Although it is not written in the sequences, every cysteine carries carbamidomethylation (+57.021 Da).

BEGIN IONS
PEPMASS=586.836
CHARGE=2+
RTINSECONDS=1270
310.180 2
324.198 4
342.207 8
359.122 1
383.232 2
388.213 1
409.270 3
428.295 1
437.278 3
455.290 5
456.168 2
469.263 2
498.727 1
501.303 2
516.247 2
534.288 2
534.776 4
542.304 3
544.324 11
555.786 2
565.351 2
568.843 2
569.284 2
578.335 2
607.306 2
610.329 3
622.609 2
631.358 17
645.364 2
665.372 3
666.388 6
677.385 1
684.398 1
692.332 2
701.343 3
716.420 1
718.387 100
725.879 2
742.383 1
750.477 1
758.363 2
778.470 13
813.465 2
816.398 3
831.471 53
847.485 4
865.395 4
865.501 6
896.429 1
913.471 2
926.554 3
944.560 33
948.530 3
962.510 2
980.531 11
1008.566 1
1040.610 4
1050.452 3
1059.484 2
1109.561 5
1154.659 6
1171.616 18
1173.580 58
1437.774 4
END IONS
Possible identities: {"EVLISSGVVNR": 0.99}
Modified residues: none
Chemical formula: C50H89N15O17
Monoisotopic mass: 1171.6561 Da
Intensity explained: 52%
Peak assignments:
y7: 718.387
y8: 831.471
y9: 944.560
y6: 631.358
y5: 544.324
b3: 342.207
b4: 455.290
b3-H2O: 324.198
y9-H2O: 926.554
b4-H2O: 437.278
y8-H2O: 813.465

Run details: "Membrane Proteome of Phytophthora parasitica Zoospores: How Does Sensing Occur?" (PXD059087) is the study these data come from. Taxon: Phytophthora nicotianae. Conditions of this sample: material: zoospore flagella membrane fraction; time: zoospore stage; medium: V8 liquid medium, then 2% water agar for 7 days, zoospores released in water; extract: membrane-enriched (Mem-PER), SDS-PAGE gel band in-gel tryptic digest. The enzyme used for digestion was trypsin. Data were collected on timsTOF Pro.